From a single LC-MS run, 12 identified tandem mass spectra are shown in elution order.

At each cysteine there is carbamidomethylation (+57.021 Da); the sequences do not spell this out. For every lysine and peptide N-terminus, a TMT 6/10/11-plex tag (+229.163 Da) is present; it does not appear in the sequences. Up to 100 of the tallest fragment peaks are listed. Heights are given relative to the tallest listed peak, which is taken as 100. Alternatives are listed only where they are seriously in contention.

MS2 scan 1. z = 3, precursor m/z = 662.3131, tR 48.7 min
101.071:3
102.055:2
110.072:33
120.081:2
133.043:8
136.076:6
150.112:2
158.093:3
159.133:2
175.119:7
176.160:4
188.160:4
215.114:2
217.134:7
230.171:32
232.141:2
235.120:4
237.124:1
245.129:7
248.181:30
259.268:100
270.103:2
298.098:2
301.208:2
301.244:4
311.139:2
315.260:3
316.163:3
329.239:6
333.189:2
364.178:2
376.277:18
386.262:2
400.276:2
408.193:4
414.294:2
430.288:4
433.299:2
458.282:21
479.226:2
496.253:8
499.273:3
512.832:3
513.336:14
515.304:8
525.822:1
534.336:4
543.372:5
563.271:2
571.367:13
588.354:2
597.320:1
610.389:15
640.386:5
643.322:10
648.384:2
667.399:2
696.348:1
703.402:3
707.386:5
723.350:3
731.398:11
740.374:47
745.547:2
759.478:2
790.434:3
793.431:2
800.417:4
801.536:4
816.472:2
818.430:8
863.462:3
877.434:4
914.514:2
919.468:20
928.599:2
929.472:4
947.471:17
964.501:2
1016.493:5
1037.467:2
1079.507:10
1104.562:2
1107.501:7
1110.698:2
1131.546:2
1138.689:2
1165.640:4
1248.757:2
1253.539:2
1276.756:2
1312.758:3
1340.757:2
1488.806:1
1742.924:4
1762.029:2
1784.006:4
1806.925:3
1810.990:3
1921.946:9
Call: VEICSECHPFYTGR as its M+1 isotope [0.99]
Elemental formula: C83[13C]4H131N22[15N]O26S2 | Protein: Large ribosomal subunit protein bL31 (rpmE, Q03223) | Order taken from the database: none
Fragment ions:
175.119  y1
232.141  y2
333.189  y3
496.253  y4
643.322  y5
740.374  y6
877.434  y7
1037.467  y8
1253.539  y10
329.239  b1
458.282  b2
571.367  b3
731.398  b4
818.430  b5
947.471  b6
1107.501  b7
158.093  y1-17
215.114  y2-17
316.163  y3-17
479.226  y4-17
723.350  y6-17
800.417  b5-18
301.244  a1
430.288  a2
543.372  a3
703.402  a4
790.434  a5
1079.507  a7
408.193  internal PFY
102.055  Imm-E
110.072  Imm-H
120.081  Imm-F
133.043  Imm-C(cam)
136.076  Imm-Y
230.171  whole tag

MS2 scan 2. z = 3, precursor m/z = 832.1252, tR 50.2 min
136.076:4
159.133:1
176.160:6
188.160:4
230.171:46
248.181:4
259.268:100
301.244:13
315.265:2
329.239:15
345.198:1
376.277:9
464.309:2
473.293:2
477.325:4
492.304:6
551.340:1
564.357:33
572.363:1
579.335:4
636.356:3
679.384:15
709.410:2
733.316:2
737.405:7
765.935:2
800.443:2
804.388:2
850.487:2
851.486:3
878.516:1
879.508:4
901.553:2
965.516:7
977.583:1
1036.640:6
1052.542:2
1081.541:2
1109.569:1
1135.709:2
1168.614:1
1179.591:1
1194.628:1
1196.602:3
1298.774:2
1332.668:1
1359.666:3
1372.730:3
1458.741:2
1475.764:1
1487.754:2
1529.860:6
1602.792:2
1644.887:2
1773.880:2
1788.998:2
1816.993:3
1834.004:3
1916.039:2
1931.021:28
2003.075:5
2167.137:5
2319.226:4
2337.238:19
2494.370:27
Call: VYSGTLDSGSYVKN(+0.98)STK [0.99]
Elemental formula: C102[13C]12H183N22[15N]3O36 | Error: -1.3 ppm | Protein: Elongation factor G (fusA, P80868) | Order taken from the database: none
Fragment ions:
376.277  y1
477.325  y2
564.357  y3
679.384  y4
1036.640  y5
1135.709  y6
1298.774  y7
1529.860  y10
1644.887  y11
1916.039  y14
2003.075  y15
329.239  b1
492.304  b2
579.335  b3
636.356  b4
737.405  b5
850.487  b6
965.516  b7
1052.542  b8
1109.569  b9
1196.602  b10
1359.666  b11
1458.741  b12
1931.021  b14
301.244  a1
464.309  a2
551.340  a3
709.410  a5
1168.614  a10
2494.370  precursor
473.293  internal KN(+0.98)
572.363  internal VKN(+0.98)
136.076  Imm-Y
230.171  whole tag

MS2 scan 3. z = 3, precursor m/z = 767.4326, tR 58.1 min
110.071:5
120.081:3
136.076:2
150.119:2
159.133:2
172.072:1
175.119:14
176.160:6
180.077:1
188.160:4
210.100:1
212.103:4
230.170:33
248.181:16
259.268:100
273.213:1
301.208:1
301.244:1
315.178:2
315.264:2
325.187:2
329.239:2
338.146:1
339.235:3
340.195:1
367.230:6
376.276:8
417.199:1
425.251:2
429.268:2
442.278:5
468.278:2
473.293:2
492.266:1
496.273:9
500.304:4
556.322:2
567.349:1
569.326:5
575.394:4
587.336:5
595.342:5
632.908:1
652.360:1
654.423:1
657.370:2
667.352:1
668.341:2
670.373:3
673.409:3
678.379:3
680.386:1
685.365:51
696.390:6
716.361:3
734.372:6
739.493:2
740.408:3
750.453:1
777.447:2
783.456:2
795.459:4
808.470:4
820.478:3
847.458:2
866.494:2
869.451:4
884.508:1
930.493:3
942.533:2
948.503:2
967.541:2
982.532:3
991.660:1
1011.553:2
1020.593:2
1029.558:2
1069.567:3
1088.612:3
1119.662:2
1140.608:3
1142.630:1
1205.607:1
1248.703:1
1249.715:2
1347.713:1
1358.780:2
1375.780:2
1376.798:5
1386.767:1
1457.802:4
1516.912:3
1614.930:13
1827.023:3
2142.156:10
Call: HEVTVFSIKDPNLADR as its M+1 isotope [0.99]
Elemental formula: C97[13C]8H169N25[15N]2O30 | Protein: Spore coat protein SA (cotSA, P46915) | Order taken from the database: I8-K9, P11-D15
Fragment ions:
175.119  y1
685.365  y6
367.230  b1
496.273  b2
595.342  b3
696.390  b4
795.459  b5
942.533  b6
1029.558  b7
750.453  b9^2
1614.930  b10
667.352  y6-18
668.341  y6-17
678.379  b4-18
777.447  b5-18
1011.553  b7-18
339.235  a1
468.278  a2
567.349  a3
325.187  internal PNL
673.409  internal SIKD
110.071  Imm-H
120.081  Imm-F
230.170  whole tag

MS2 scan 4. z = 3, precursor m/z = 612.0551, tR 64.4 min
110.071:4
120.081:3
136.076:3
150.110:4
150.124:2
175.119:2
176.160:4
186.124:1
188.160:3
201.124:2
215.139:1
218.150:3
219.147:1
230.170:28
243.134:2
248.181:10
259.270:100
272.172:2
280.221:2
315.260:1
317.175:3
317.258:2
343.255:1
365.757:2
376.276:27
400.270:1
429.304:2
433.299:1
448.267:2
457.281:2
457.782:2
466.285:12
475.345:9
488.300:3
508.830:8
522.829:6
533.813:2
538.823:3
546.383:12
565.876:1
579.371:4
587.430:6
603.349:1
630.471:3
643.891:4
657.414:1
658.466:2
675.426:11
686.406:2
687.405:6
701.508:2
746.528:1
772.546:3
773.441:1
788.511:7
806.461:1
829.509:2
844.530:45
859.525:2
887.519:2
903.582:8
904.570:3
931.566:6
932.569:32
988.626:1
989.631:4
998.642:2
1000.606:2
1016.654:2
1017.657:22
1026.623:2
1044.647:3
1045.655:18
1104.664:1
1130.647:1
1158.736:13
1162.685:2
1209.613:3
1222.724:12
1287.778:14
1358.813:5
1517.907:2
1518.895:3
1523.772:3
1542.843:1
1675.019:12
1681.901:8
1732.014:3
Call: KAADSILEAVK as its M+2 isotope [0.99]
Elemental formula: C74[13C]12H149N16[15N]3O23 | Protein: Uncharacterized UDP-glucosyltransferase YojK (yojK, O31853) | Order taken from the database: A3-D4
Fragment ions:
376.276  y1
475.345  y2
546.383  y3
675.426  y4
788.511  y5
988.626  y7
587.430  b1
658.466  b2
844.530  b4
931.566  b5
466.285  b5^2
1044.647  b6
522.829  b6^2
579.371  b7^2
643.891  b8^2
657.414  y4-18
457.281  b5-18^2
630.471  a2
701.508  a3
1016.654  a6
230.170  whole tag
457.782  b5-18^2 iso1
932.569  b5 iso1
989.631  y7 iso1
1017.657  a6 iso1
1045.655  b6 iso1

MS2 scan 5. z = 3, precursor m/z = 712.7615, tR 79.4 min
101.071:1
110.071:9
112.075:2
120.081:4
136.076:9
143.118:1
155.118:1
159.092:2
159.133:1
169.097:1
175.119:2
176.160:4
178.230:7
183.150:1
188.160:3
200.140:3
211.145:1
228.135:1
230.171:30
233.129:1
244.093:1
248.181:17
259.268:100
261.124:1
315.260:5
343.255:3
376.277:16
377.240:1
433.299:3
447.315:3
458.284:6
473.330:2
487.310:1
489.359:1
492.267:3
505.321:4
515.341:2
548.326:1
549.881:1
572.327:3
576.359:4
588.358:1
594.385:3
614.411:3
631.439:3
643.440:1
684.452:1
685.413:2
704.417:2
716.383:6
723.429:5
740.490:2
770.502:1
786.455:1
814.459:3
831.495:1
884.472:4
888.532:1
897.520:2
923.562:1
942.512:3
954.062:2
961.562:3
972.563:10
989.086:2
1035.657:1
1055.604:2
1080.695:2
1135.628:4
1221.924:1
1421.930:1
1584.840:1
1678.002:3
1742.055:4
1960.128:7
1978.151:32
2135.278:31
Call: LDNIEQLKEFAK as its M+1 isotope [0.90]
Elemental formula: C89[13C]12H166N19[15N]3O27 | Protein: Iron(3+)-hydroxamate-binding protein FhuD (fhuD, P37580) | Order taken from the database: none
Fragment ions:
376.277  y1
447.315  y2
594.385  y3
723.429  y4
1080.695  y5
1678.002  y10
343.255  b1
458.284  b2
572.327  b3
685.413  b4
814.459  b5
942.512  b6
1055.604  b7
315.260  a1
786.455  a5
2135.278  precursor
101.071  Imm-Q
120.081  Imm-F
230.171  whole tag

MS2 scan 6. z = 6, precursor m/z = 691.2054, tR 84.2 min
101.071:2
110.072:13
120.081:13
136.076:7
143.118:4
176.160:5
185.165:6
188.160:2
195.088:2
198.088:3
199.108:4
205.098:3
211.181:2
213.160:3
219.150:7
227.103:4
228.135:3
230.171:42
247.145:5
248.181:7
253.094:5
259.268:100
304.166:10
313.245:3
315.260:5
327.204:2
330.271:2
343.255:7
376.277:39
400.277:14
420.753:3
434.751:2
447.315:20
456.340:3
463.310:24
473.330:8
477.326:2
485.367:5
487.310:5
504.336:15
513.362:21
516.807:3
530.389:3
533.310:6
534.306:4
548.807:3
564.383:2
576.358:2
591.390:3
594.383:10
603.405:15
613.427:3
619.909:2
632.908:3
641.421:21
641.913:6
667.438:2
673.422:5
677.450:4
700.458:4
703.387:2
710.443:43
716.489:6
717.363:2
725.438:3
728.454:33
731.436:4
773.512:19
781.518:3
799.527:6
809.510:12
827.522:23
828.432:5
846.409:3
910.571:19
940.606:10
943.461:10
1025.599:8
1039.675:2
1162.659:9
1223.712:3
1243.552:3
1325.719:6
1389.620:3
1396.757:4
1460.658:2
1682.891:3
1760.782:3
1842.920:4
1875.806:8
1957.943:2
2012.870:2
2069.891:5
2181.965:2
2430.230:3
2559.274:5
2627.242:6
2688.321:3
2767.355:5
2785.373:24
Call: LGIQSVIVFGIPEEKDDCGTQAYHDHGIVQK as its M+1 isotope [0.99]
Elemental formula: C176[13C]12H297N44[15N]3O55S | Protein: Delta-aminolevulinic acid dehydratase (hemB, P30950) | Order taken from the database: F9-I11, K15-D16, G19-Q21
Fragment ions:
376.277  y1
504.336  y2
603.405  y3
716.489  y4
773.512  y5
910.571  y6
1025.599  y7
1162.659  y8
1325.719  y9
1396.757  y10
1682.891  y13
1842.920  y14
1957.943  y15
2430.230  y17
2559.274  y18
2688.321  y19
2785.373  y20
343.255  b1
400.277  b2
513.362  b3
641.421  b4
728.454  b5
827.522  b6
940.606  b7
1039.675  b8
487.310  y2-17
2767.355  y20-18
710.443  b5-18
809.510  b6-18
315.260  a1
485.367  a3
613.427  a4
700.458  a5
799.527  a6
185.165  internal VI-28
195.088  internal HG
199.108  internal PE-28
205.098  internal FG
213.160  internal VI
219.150  internal VF-28
227.103  internal PE
228.135  internal VQ
247.145  internal VF
253.094  internal HD
304.166  internal VFG
717.363  internal EKDD
828.432  internal PEEKD
943.461  internal PEEKDD
101.071  Imm-Q
110.072  Imm-H
120.081  Imm-F
136.076  Imm-Y
230.171  whole tag

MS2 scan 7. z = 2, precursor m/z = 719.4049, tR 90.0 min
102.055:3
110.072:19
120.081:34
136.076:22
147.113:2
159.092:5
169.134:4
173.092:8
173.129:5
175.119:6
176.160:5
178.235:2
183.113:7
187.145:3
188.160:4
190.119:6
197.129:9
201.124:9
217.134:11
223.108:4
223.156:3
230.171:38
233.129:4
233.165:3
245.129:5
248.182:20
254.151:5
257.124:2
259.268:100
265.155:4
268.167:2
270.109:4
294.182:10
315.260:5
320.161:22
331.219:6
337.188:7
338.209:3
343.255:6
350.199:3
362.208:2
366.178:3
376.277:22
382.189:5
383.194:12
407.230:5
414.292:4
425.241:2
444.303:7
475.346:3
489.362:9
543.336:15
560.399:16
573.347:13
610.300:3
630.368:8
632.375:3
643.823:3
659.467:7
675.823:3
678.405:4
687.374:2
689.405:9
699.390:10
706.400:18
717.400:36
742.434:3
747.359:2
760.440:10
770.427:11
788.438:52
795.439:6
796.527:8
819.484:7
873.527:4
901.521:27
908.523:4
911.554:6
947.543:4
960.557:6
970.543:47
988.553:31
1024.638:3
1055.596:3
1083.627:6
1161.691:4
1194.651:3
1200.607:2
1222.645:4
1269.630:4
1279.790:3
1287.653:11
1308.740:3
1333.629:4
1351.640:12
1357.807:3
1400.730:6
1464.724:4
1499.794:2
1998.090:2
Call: LAEYIQQPFV as its M+1 isotope [0.85]
Elemental formula: C66[13C]4H106N13[15N]O18 | Protein: General stress protein 14 (ywrO, P80871) | Order taken from the database: F9-V10
Fragment ions:
265.155  y2
362.208  y3
343.255  b1
414.292  b2
543.336  b3
706.400  b4
819.484  b5
947.543  b6
315.260  a1
678.405  a4
102.055  Imm-E
120.081  Imm-F
136.076  Imm-Y
230.171  whole tag

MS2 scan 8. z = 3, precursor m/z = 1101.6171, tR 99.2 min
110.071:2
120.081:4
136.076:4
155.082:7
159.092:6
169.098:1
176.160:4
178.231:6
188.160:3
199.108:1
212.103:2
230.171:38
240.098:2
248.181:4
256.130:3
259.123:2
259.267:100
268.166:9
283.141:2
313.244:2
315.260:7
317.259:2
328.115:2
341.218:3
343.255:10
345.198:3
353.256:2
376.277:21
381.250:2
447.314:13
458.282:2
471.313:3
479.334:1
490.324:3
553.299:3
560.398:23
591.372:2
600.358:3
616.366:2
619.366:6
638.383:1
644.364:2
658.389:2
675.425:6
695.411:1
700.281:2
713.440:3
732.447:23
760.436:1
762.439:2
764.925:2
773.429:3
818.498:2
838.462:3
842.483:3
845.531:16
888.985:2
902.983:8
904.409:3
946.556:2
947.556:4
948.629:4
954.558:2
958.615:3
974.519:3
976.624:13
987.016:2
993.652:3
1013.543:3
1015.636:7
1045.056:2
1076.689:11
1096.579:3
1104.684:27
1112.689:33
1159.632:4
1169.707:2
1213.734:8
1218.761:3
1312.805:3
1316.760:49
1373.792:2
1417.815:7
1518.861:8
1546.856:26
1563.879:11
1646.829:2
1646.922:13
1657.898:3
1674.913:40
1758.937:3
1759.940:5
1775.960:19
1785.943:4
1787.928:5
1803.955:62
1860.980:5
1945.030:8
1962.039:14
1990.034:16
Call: LFEKQPDTEQEWVTPGLLGDLAK as its M+1 isotope [0.99]
Elemental formula: C143[13C]12H244N31[15N]3O44 | Protein: Disulfide bond formation protein D (bdbD, O32218) | Order taken from the database: P6-D7
Fragment ions:
376.277  y1
447.314  y2
560.398  y3
675.425  y4
732.447  y5
845.531  y6
958.615  y7
1015.636  y8
1112.689  y9
1213.734  y10
1312.805  y11
343.255  b1
490.324  b2
619.366  b3
976.624  b4
1104.684  b5
1316.760  b7
1417.815  b8
1546.856  b9
1674.913  b10
1803.955  b11
1990.034  b12
1045.056  b13^2
764.925  b9-18^2
1657.898  b10-17
1785.943  b11-18
987.016  b12-17^2
315.260  a1
591.372  a3
948.629  a4
1076.689  a5
1518.861  a9
1646.922  a10
1775.960  a11
1962.039  a12
155.082  internal PG
199.108  internal TP
256.130  internal TPG
268.166  internal PGL
341.218  internal GLLG
381.250  internal PGLL
553.299  internal PGLLGD
700.281  internal PDTEQE
762.439  internal FEKQ
120.081  Imm-F
159.092  Imm-W
230.171  whole tag

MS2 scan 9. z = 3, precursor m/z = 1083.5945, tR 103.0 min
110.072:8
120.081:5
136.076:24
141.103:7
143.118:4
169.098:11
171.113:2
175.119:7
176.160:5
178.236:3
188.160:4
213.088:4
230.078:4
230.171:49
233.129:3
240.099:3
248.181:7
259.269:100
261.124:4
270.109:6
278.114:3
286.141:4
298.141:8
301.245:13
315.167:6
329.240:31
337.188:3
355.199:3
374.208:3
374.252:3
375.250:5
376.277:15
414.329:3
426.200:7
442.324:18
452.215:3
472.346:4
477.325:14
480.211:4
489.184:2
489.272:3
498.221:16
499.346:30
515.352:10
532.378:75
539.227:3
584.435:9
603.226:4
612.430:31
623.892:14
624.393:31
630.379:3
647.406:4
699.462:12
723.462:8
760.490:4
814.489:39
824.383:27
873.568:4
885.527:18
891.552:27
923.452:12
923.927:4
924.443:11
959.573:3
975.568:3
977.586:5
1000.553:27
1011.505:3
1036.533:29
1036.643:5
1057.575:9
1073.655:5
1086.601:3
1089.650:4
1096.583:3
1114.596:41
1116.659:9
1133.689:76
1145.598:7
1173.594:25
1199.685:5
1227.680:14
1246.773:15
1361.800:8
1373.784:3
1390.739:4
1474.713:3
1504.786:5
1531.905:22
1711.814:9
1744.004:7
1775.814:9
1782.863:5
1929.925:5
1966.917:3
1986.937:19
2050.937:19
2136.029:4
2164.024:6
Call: VIGISDAN(+0.98)GGLYNPDGLDIPYLLDKR as its M+1 isotope [0.90]
Elemental formula: C141[13C]8H237N33[15N]2O45 | Protein: Catabolic NAD-specific glutamate dehydrogenase RocG (rocG, P39633) | Order taken from the database: P14-D15, G16-L17
Fragment ions:
175.119  y1
532.378  y2
647.406  y3
760.490  y4
873.568  y5
1036.643  y6
1133.689  y7
1246.773  y8
623.892  y8^2
1361.800  y9
1531.905  y11
1744.004  y13
329.240  b1
442.324  b2
499.346  b3
612.430  b4
699.462  b5
814.489  b6
885.527  b7
1000.553  b8
1057.575  b9
1114.596  b10
1227.680  b11
1390.739  b12
1504.786  b13
515.352  y2-17
630.379  y3-17
1116.659  y7-17
1096.583  b10-18
301.245  a1
414.329  a2
584.435  a4
1086.601  a10
1199.685  a11
143.118  internal IG-28
171.113  internal IG
213.088  internal PD
230.078  internal N(+0.98)GG
233.129  internal PY-28
261.124  internal PY
270.109  internal PDG
278.114  internal YN
286.141  internal DGL
374.208  internal IPY
498.221  internal PDGLD
959.573  internal PYLLDK
136.076  Imm-Y
230.171  whole tag
624.393  y8^2 iso1

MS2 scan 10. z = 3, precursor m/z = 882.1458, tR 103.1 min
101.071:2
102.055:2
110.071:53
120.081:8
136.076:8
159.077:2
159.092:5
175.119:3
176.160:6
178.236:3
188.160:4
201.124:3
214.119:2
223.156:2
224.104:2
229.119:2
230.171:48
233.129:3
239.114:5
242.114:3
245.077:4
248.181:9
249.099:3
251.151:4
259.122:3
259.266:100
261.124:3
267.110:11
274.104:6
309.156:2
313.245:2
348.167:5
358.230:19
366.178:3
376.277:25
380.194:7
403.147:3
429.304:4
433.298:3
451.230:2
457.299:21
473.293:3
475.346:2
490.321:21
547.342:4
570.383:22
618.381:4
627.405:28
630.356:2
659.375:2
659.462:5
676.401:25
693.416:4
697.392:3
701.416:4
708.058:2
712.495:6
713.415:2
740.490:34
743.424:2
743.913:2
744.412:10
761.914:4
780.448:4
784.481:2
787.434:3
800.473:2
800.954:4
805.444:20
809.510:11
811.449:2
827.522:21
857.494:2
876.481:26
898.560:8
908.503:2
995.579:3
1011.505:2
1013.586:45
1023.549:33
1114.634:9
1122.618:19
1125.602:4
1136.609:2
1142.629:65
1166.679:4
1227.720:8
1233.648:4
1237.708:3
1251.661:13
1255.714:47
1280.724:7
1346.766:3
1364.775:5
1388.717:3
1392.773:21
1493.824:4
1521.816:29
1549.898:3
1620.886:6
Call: QVLGLSADELHEVFAEWNK as its M+1 isotope [0.99]
Elemental formula: C115[13C]8H189N27[15N]2O35 | Protein: 6-phosphogluconate dehydrogenase, NADP(+)-dependent, decarboxylating (gndA, P80859) | Order taken from the database: none
Fragment ions:
376.277  y1
490.321  y2
676.401  y3
805.444  y4
876.481  y5
1023.549  y6
1122.618  y7
1251.661  y8
1388.717  y9
358.230  b1
457.299  b2
570.383  b3
627.405  b4
740.490  b5
827.522  b6
898.560  b7
1013.586  b8
1142.629  b9
1255.714  b10
1392.773  b11
1521.816  b12
1620.886  b13
473.293  y2-17
659.375  y3-17
787.434  y4-18
1233.648  y8-18
809.510  b6-18
995.579  b8-18
1125.602  b9-17
1237.708  b10-18
429.304  a2
712.495  a5
1114.634  a9
1227.720  a10
1364.775  a11
1493.824  a12
159.077  internal SA
201.124  internal LS
223.156  internal LH-28
229.119  internal EV
239.114  internal HE-28
245.077  internal DE
249.099  internal HE-18
251.151  internal LH
267.110  internal HE
274.104  internal SAD
348.167  internal HEV-18
366.178  internal HEV
380.194  internal ELH
403.147  internal SADE
101.071  Imm-Q
102.055  Imm-E
110.071  Imm-H
120.081  Imm-F
159.092  Imm-W
230.171  whole tag

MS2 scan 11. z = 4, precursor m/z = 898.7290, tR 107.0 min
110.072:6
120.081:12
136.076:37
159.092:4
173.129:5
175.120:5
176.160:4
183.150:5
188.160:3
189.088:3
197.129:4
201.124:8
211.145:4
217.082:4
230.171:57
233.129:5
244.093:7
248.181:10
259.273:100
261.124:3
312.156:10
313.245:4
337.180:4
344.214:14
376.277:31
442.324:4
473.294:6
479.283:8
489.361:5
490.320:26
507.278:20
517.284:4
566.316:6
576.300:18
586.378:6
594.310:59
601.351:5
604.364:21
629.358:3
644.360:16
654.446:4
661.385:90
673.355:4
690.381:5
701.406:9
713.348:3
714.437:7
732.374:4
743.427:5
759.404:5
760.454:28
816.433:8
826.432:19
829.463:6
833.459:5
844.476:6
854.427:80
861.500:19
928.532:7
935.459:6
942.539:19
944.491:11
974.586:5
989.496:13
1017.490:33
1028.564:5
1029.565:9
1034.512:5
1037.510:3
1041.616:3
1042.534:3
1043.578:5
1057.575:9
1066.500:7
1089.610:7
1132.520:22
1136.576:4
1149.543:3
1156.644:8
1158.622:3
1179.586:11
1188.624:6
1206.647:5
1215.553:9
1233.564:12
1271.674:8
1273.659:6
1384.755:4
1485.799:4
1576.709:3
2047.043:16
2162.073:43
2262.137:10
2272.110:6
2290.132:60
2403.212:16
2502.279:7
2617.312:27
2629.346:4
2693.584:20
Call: NYSPYYN(+0.98)TIDDLKDQIVDLTVGNNK as its M+1 isotope [0.90]
Elemental formula: C152[13C]12H255N34[15N]3O52 | Protein: Keratin, type I cytoskeletal 9 (KRT9, P35527) | Order taken from the database: P4-Y5, I9-D11, L12-K13
Fragment ions:
376.277  y1
490.320  y2
604.364  y3
661.385  y4
760.454  y5
861.500  y6
974.586  y7
1089.610  y8
344.214  b1
507.278  b2
594.310  b3
854.427  b5
1017.490  b6
1132.520  b7
1233.564  b8
1576.709  b11
2047.043  b13
2162.073  b14
2290.132  b15
2403.212  b16
2502.279  b17
2617.312  b18
473.294  y2-17
644.360  y4-17
743.427  y5-17
844.476  y6-17
576.300  b3-18
673.355  b4-18
1215.553  b8-18
2272.110  b15-18
1136.576  b15-18^2
479.283  a2
566.316  a3
826.432  a5
989.496  a6
2262.137  a15
173.129  internal TV-28
189.088  internal N(+0.98)T-28
201.124  internal TV
217.082  internal N(+0.98)T
233.129  internal PY-28
244.093  internal DQ
261.124  internal PY
586.378  internal DLK
601.351  internal KDQ
701.406  internal DDLK
714.437  internal LKDQ
136.076  Imm-Y
230.171  whole tag

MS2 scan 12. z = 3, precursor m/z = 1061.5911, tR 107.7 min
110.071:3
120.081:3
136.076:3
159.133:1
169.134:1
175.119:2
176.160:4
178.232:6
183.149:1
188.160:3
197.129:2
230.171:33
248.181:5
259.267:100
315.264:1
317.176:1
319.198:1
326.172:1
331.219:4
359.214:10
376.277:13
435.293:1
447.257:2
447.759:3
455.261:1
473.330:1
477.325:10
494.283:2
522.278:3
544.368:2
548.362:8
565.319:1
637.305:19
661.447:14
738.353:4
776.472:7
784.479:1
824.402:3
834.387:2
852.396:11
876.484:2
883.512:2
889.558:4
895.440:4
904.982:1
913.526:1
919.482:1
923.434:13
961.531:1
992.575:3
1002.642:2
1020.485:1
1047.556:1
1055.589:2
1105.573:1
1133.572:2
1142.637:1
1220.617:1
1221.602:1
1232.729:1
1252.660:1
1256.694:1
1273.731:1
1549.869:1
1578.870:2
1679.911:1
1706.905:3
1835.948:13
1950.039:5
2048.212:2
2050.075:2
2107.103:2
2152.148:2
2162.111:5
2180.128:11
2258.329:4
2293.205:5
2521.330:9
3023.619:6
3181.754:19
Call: EYDTNAPISKEELTELLDLATK as its M+2 isotope [0.99]
Elemental formula: C133[13C]12H237N28[15N]3O47 | Protein: Putative NAD(P)H nitroreductase YodC (yodC, P81102) | Order taken from the database: S9-E11
Fragment ions:
376.277  y1
477.325  y2
548.362  y3
661.447  y4
776.472  y5
889.558  y6
1002.642  y7
1232.729  y9
2048.212  y14
2258.329  y16
359.214  b1
522.278  b2
637.305  b3
738.353  b4
852.396  b5
923.434  b6
1020.485  b7
1133.572  b8
1706.905  b11
1835.948  b12
2050.075  b14
834.387  b5-18
2162.111  b15-17
331.219  a1
494.283  a2
824.402  a5
895.440  a6
1105.573  a8
784.479  internal PISKE
913.526  internal PISKEE
136.076  Imm-Y
230.171  whole tag

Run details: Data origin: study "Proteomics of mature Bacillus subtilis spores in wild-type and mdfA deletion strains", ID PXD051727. The sample was taken from Bacillus subtilis PY79. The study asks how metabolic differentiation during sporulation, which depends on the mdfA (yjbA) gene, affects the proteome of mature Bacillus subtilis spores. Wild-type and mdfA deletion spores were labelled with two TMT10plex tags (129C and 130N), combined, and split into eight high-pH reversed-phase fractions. Sample details: strain: PY79; material: mature spores; extract: high pH reversed-phase peptide fraction; fraction: 5. The proteins had been digested by trypsin. Spectrometer: Orbitrap Fusion.